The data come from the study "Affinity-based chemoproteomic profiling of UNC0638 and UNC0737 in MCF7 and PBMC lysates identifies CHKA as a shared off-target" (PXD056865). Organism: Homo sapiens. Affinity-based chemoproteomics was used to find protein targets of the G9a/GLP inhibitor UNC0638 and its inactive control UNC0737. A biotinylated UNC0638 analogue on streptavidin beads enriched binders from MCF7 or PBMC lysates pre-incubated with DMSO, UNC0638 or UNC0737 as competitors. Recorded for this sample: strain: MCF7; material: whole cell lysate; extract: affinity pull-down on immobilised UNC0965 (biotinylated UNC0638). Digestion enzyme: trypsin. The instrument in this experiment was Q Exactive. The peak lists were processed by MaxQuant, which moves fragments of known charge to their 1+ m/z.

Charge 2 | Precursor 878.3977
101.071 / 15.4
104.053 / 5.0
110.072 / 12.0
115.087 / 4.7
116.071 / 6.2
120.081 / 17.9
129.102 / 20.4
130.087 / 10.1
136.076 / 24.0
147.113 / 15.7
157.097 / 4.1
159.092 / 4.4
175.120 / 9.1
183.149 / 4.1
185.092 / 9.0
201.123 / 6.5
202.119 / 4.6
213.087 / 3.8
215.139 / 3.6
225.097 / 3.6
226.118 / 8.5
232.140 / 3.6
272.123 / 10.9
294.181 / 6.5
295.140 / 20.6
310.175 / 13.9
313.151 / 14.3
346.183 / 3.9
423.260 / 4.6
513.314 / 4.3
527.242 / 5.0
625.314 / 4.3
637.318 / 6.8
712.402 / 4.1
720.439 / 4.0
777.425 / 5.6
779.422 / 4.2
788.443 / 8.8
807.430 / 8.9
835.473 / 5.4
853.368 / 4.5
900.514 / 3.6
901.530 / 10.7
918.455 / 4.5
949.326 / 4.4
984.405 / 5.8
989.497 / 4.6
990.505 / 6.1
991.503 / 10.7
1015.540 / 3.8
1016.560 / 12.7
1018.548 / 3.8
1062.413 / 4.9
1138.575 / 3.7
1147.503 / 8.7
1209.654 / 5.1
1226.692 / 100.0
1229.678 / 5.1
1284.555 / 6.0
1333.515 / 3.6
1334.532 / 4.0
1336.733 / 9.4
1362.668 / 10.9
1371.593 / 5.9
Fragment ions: 147.11 (y1 +K), 310.18 (y2 +Y), 423.26 (y3 +I), 625.31 (y5 +SD), 1147.50 (y9), 1284.56 (y10 +H), 1371.59 (y11 +S), 272.12 (b2 +[+43.0058]-DL), 853.37 (b7), 984.41 (b8 +M), 129.10 (y1-18), 130.09 (y1-17), 104.05 (immonium M), 110.07 (immonium H), 120.08 (immonium F), 136.08 (immonium Y)
ID: [+43.0058]-DLISHDEMFSDIYK (80%); else other (20%)
Measured neutral mass: 1754.781 Da